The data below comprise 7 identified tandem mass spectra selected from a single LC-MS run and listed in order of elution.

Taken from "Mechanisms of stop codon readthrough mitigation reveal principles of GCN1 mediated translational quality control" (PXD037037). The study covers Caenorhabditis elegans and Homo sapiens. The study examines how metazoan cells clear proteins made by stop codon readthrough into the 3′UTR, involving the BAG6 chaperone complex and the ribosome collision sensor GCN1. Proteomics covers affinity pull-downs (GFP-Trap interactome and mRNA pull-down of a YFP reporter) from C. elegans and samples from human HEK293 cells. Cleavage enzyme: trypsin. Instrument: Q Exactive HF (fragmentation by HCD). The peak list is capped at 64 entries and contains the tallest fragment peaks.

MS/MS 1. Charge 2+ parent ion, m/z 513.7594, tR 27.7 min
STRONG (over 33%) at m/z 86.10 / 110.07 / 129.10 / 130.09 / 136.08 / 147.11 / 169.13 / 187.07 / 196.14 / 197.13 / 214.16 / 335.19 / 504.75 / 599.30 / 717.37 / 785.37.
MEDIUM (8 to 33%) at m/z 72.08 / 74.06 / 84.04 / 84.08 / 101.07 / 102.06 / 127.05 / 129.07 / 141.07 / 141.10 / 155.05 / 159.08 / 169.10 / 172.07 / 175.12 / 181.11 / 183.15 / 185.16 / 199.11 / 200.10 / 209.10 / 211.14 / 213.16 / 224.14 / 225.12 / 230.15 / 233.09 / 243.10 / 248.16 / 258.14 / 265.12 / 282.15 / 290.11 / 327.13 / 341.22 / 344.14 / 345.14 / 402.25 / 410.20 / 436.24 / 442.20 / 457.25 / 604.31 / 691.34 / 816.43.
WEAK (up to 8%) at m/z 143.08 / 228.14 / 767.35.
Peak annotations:
147.11: y1 +K
248.16: y2 +T
335.19: y3 +S
436.24: y4 +T
599.30: y5 +Y
785.37: y7 +GE
129.10: y1-H2O
130.09: y1-NH3
230.15: y2-H2O
767.35: y7-H2O
224.14: b2-H2O
225.12: b2-NH3
282.15: b3-NH3
410.20: b4-H2O
101.07: a1
214.16: a2
504.75: precursor-H2O++
74.06: T immonium
84.04: E-H2O immonium
84.08: K-NH3 immonium
86.10: L/I immonium
102.06: E immonium
136.08: Y immonium
Sequence: QIGEYTSTK
Confidence: 0.99
Chemical formula: C44H71N11O17 | Theoretical neutral mass: 1025.5029 Da | Bond coverage: 6 of 8

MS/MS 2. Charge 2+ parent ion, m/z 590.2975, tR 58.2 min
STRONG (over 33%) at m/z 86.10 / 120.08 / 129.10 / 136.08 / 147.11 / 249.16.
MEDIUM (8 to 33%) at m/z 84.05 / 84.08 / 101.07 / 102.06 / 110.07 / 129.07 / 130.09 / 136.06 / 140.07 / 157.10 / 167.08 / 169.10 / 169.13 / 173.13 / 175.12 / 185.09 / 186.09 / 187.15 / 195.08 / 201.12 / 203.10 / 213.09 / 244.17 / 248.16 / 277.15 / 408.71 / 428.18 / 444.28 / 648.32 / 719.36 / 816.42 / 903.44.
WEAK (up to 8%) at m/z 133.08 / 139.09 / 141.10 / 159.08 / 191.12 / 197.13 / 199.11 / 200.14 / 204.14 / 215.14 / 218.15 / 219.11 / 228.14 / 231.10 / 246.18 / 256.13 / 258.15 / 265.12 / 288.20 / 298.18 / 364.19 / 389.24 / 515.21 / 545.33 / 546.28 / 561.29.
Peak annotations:
147.11: y1 +K
389.24: y3 +IE
561.29: y5 +GD
648.32: y6 +S
719.36: y7 +A
816.42: y8 +P
408.71: y8++
903.44: y9 +S
277.15: b2 +YL
364.19: b3 +S
129.10: y1-H2O
130.09: y1-NH3
258.15: y2-H2O
249.16: a2
141.10: int(PA-CO)
157.10: int(SP-CO)
159.08: int(AS)
167.08: int(SP-H2O)
169.10: int(PA)
173.13: int(LS-CO)
185.09: int(SP)
201.12: int(LS)
256.13: int(SPA)
298.18: int(LSP)
428.18: int(PASGD)
84.05: E-H2O immonium
84.08: K-NH3 immonium
86.10: L/I immonium
102.06: E immonium
136.08: Y immonium
Sequence: YLSPASGDIEK
Confidence: 0.99
Chemical formula: C52H82N12O19 | Theoretical neutral mass: 1178.5819 Da | Bond coverage: 7 of 10

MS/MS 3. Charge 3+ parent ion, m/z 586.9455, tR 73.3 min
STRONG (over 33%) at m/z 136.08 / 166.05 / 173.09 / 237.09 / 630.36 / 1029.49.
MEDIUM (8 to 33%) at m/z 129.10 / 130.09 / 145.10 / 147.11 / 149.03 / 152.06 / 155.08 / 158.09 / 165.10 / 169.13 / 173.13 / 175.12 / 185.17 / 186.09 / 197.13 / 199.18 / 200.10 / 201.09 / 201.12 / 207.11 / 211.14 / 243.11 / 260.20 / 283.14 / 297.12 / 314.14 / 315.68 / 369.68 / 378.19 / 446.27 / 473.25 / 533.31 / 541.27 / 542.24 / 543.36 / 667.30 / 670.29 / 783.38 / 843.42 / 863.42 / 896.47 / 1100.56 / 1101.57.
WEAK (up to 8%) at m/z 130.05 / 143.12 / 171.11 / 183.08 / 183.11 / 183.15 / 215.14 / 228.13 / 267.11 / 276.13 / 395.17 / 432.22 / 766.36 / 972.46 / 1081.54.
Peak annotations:
166.05: y1 +M(ox)
237.09: y2 +A
276.13: b2 +FQ
542.24: b4 +EH
670.29: b5 +Q
783.38: b6 +L
896.47: b7 +L
1081.54: b9 +NA
541.27: b9++
173.09: y2-CH4SO
200.10: int(GAA)
243.11: int(ANG)
314.14: int(NAQ)
395.17: int(QEH)
Sequence: FQEHQLLNAQANGAAM(ox)
Confidence: 0.99
Chemical formula: C74H115N23O25S | Theoretical neutral mass: 1757.8155 Da | Bond coverage: 8 of 15

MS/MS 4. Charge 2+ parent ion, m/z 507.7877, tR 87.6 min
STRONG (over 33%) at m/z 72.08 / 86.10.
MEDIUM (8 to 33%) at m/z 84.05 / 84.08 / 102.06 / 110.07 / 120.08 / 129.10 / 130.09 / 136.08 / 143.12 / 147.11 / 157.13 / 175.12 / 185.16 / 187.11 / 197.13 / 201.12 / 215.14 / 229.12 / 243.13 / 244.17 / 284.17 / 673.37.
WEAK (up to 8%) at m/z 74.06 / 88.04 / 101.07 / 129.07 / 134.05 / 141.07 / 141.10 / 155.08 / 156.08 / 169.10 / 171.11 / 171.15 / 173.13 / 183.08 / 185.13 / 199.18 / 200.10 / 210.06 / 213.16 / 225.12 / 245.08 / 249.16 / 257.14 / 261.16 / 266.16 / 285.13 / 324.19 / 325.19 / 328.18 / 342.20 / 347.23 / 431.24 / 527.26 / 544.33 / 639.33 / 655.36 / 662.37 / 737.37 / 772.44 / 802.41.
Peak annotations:
147.11: y1 +K
284.17: y2 +H
431.24: y3 +F
544.33: y4 +L
673.37: y5 +E
772.44: y6 +V
243.13: b2 +EL
342.20: b3 +V
129.10: y1-H2O
130.09: y1-NH3
266.16: y2-H2O
655.36: y5-H2O
328.18: y5-H2O++
225.12: b2-H2O
324.19: b3-H2O
102.06: a1
215.14: a2
185.16: int(LV-CO)
201.12: int(VE-CO)
213.16: int(LV)
229.12: int(VE)
257.14: int(FH-CO)
261.16: int(LF)
285.13: int(FH)
527.26: int(ELFH)
72.08: V immonium
84.05: E-H2O immonium
84.08: K-NH3 immonium
86.10: L/I immonium
110.07: H immonium
120.08: F immonium
Sequence: ELVELFHK
Confidence: 0.99
Chemical formula: C48H75N11O13 | Theoretical neutral mass: 1013.5546 Da | Bond coverage: 6 of 7

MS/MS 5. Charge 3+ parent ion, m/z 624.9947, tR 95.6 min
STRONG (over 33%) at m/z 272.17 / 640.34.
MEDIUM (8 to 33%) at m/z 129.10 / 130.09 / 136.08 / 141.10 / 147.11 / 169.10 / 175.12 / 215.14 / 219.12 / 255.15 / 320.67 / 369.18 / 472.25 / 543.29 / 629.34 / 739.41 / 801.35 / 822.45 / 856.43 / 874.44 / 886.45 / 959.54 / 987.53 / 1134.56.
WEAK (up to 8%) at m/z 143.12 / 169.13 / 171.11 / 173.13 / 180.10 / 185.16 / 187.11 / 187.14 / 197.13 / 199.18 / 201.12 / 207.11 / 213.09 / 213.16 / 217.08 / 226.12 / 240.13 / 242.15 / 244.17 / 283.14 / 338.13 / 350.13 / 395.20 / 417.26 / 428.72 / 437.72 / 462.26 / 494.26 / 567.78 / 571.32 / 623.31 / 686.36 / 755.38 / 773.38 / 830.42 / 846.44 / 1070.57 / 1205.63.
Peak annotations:
175.12: y1 +R
272.17: y2 +P
472.25: y4 +AE
543.29: y5 +A
640.34: y6 +P
320.67: y6++
739.41: y7 +V
886.45: y8 +M(ox)
417.26: b3 +FIR
629.34: b5 +PD
686.36: b6 +G
874.44: b8 +ST
987.53: b9 +I
494.26: b9++
1134.56: b10 +M(ox)
567.78: b10++
255.15: y2-NH3
623.31: y6-NH3
822.45: y8-CH4SO
755.38: b7-H2O
856.43: b8-H2O
428.72: b8-H2O++
846.44: a8
959.54: a9
141.10: int(PA-CO)
169.10: int(PA)
169.13: int(VP-CO)
187.14: int(TI-CO)
197.13: int(VP)
213.09: int(PD)
215.14: int(TI)
240.13: int(PAA)
369.18: int(PAAE)
Sequence: FIRPDGSTIM(ox)VPAAEPR
Confidence: 0.99
Chemical formula: C82H133N23O25S | Theoretical neutral mass: 1871.9564 Da | Bond coverage: 11 of 16

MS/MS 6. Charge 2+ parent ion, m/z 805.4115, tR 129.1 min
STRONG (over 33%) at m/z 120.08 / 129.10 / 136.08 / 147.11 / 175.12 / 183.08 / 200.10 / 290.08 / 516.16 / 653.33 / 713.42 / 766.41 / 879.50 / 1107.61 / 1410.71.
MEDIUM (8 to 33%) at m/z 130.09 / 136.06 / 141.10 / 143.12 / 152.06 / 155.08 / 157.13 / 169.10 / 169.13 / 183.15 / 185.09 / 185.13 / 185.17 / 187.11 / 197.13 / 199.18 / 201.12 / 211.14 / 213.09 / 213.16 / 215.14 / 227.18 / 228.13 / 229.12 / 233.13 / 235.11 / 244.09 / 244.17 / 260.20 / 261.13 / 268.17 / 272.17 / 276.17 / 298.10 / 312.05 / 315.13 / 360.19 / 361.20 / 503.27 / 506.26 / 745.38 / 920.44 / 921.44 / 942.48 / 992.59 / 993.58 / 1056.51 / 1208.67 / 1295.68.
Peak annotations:
175.12: y1 +R
276.17: y2 +T
506.26: y4 +TE
653.33: y5 +F
766.41: y6 +I
879.50: y7 +I
992.59: y8 +L
1107.61: y9 +D
1208.67: y10 +T
1295.68: y11 +S
1410.71: y12 +D
200.10: b2 +AQ
315.13: b3 +D
183.08: b2-NH3
298.10: b3-NH3
199.18: int(LI-CO)
201.12: int(DL-CO)
227.18: int(LI)
229.12: int(DL)
244.09: int(QD)
120.08: F immonium
Sequence: AQDSTDLIIFTETR
Confidence: 0.99
Chemical formula: C69H112N18O26 | Theoretical neutral mass: 1608.7995 Da | Bond coverage: 11 of 13

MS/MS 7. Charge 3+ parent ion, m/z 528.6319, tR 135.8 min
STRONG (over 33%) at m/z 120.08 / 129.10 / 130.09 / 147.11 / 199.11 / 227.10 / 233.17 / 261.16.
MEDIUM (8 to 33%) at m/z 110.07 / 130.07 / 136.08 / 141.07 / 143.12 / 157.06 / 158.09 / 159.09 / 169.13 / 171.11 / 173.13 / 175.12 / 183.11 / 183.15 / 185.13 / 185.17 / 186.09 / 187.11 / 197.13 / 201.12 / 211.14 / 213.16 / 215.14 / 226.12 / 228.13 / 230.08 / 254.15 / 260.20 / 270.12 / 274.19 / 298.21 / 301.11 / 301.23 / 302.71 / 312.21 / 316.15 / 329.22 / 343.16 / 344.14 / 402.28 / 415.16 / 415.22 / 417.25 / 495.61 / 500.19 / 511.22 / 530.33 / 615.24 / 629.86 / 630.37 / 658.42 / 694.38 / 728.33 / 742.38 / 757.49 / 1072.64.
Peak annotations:
147.11: y1 +K
261.16: y2 +N
417.25: y4 +GV
530.33: y5 +L
658.42: y6 +K
757.49: y7 +V
1072.64: y10 +SDL
629.86: y11++ +W
694.38: y12++ +E
495.61: y13+++ +P
197.13: b2 +VP
129.10: y1-H2O
130.09: y1-NH3
169.13: a2
316.15: int(SDL)
415.22: int(SDLV)
615.24: int(PEWSD)
159.09: W immonium
Sequence: VPEWSDLVKLGVNK
Confidence: 0.99
Chemical formula: C73H118N18O21 | Theoretical neutral mass: 1582.8719 Da | Bond coverage: 10 of 13